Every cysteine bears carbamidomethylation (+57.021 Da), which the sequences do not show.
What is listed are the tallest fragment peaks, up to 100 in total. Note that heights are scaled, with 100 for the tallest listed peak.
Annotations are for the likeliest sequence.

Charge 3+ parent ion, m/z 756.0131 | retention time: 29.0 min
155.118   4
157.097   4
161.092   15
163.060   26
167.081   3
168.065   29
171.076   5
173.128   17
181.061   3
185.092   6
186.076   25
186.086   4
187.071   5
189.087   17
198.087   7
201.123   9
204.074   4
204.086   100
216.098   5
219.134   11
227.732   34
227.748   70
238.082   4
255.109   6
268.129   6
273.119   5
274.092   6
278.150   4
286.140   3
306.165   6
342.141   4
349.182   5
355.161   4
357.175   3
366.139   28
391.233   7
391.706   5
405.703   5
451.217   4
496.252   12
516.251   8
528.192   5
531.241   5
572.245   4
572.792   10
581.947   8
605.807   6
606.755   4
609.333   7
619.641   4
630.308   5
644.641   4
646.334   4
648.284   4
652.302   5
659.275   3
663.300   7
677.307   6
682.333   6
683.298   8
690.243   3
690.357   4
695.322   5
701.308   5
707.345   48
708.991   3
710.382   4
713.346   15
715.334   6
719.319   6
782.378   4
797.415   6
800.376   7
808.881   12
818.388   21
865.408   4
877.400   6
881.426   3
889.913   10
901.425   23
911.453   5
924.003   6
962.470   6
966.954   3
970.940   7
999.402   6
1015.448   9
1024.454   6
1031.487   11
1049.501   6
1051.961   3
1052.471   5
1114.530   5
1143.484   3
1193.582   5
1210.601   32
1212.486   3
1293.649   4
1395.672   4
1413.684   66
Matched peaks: a2 = 161.092 | b2-18 = 171.076 | b2 = 189.087 | y2-18 = 201.123 | y2 = 219.134 | b3-18 = 268.129 | b3 = 286.140 | y3 = 306.165 | b4-18 = 355.161 | b7 = 648.284 | b8-18 = 701.308 | b8 = 719.319 | b9-18 = 800.376 | b9 = 818.388 | y9 = 877.400 | b10-98 = 901.425 | b10 = 999.402
Sequence: TSPSTSSAVT(+79.97)PPPVGNQSGQSIS (confidence 90%)
Modifications: phosphorylation on T10 | Precursor mass error: +0.6 ppm | Matched intensity: 15% | Cleavages seen: 9 of 22

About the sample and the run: Protease for the digest: trypsin. MS/MS fragmentation: HCD.